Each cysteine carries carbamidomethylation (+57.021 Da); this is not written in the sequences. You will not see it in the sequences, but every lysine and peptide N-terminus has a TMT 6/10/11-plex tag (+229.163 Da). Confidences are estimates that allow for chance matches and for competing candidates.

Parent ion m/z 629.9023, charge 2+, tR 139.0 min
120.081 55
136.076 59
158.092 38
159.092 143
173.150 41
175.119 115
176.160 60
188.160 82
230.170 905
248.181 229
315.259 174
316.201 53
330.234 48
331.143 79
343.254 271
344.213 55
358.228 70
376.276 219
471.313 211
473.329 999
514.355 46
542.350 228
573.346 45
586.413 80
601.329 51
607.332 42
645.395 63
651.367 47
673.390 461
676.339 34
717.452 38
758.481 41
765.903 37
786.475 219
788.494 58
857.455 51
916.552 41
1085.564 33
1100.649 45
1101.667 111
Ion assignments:
230.17 intact tag
315.26 a1
331.14 internal QAM
343.25 b1
376.28 y1
471.31 b2
473.33 y2
514.36 a3
542.35 b3
586.41 y3
645.40 a4
673.39 b4
717.45 y4
758.48 a5
786.48 b5
788.49 y5
916.55 y6
Likeliest peptide: IQAMIPK (firm)
Modifications: only the fixed ones
Calculated mass: 1257.7885 Da
Explained intensity: 73%
Organism: Homo sapiens
Order not fixed by the main ion series: none

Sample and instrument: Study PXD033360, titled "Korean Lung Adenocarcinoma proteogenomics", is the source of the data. The sample was taken from Homo sapiens. Cleavage enzyme: trypsin. How were the spectra acquired? On Q Exactive, using HCD.